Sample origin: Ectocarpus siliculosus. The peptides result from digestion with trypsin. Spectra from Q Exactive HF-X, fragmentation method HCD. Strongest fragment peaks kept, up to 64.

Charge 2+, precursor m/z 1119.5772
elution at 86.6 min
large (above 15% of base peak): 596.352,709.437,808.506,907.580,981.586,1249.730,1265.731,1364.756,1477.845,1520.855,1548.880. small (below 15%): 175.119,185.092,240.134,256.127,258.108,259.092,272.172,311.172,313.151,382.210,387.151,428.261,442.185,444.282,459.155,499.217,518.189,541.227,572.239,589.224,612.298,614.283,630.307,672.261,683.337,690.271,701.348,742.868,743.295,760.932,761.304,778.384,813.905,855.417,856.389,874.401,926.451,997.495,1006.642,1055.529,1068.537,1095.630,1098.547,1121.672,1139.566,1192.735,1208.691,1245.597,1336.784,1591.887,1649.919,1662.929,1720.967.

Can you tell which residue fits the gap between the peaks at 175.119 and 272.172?
A difference of 97.053 is observed; it matches proline (P), residue mass 97.053.

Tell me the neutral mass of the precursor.
Neutral mass: 2237.140 Da; formula: (m/z − 1.00728) × 2.

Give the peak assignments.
{"175.119": "y(1)", "272.172": "y(2)", "428.261": "y(4)", "596.352": "y(6)", "709.437": "y(7)", "808.506": "y(8)", "907.580": "y(9)", "1006.642": "y(10)", "1121.672": "y(11)", "1249.730": "y(13)", "1364.756": "y(14)", "1477.845": "y(15)", "1548.880": "y(16)", "1649.919": "y(17)", "1720.967": "y(18)", "258.108": "b(3)", "387.151": "b(4)", "518.189": "b(5)", "589.224": "b(6)", "690.271": "b(7)", "761.304": "b(8)", "874.401": "b(9)", "672.261": "b(7)-H2O", "743.295": "b(8)-H2O", "856.389": "b(9)-H2O", "259.092": "internal EE"}

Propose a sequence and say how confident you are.
GAEEMATALDGADVVVIPAGVPR - 99%

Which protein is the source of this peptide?
Malate dehydrogenase (MDH4, D8LQM3), residues 95 to 117.